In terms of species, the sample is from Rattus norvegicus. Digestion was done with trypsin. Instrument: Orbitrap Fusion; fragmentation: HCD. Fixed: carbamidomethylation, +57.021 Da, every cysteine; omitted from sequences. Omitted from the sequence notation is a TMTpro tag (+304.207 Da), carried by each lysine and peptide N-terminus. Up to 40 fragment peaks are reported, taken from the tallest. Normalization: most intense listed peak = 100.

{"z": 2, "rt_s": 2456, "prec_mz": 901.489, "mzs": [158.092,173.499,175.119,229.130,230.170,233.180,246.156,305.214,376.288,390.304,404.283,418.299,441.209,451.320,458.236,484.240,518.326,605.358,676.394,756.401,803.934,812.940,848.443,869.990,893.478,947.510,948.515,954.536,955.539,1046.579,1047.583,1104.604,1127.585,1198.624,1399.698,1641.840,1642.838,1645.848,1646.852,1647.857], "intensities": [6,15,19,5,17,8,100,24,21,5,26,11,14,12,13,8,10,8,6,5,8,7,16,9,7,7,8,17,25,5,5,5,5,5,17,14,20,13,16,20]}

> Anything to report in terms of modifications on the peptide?
The answer is no.

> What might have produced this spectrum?
- VNSAGDVVGLQPDAR: 0.99

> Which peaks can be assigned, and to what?
158.092 = y1-NH3, 175.119 = y1, 229.130 = y2-NH3, 246.156 = y2, 305.214 = whole tag, 376.288 = a1, 404.283 = b1, 441.209 = y4-NH3, 458.236 = y4, 518.326 = b2, 605.358 = b3, 676.394 = b4, 756.401 = y7, 848.443 = b6, 947.510 = b7, 948.515 = b7 13C, 954.536 = y9, 1046.579 = b8, 1047.583 = b8 13C

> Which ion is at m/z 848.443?
The ion b6 accounts for m/z 848.443: the first 6 residues (VNSAGD), charge 1+.